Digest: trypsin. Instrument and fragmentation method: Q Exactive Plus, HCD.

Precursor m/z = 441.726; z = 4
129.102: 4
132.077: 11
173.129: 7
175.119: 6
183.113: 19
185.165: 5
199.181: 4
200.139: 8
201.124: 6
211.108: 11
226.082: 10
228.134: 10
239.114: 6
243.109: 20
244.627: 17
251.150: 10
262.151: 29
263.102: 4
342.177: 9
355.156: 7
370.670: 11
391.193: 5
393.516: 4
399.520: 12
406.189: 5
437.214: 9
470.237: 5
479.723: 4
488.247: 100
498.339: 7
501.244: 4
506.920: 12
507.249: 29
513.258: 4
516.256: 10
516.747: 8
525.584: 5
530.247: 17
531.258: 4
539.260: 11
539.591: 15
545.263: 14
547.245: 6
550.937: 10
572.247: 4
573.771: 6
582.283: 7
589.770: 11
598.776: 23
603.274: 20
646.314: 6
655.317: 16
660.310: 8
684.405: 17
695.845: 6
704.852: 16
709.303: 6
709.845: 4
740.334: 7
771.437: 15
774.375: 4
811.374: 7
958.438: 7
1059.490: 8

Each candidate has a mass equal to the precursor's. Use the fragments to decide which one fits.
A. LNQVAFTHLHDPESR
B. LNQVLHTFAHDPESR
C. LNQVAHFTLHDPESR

(B)
Matched b and y fragment ions: 14 for A, 22 for B and 14 for C.

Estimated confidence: confident
Assigned peaks: 175.119 (y1) | 200.139 (a2) | 211.108 (b2-NH3) | 228.134 (b2) | 239.114 (int(HT)) | 243.109 (int(NQ)) | 244.627 (y4 2+) | 251.150 (int(LH)) | 262.151 (y2) | 342.177 (int(NQV)) | 370.670 (y6 2+) | 391.193 (y3) | 399.520 (y10 3+) | 406.189 (y7 2+) | 437.214 (y11 3+) | 470.237 (y12 3+) | 479.723 (y8 2+) | 488.247 (y4) | 530.247 (y9 2+) | 550.937 (y14 3+) | 589.770 (y10-H2O 2+) | 598.776 (y10 2+) | 603.274 (y5) | 646.314 (y11-H2O 2+) | 655.317 (y11 2+) | 695.845 (y12-H2O 2+) | 704.852 (y12 2+) | 740.334 (y6) | 811.374 (y7) | 958.438 (y8) | 1059.490 (y9)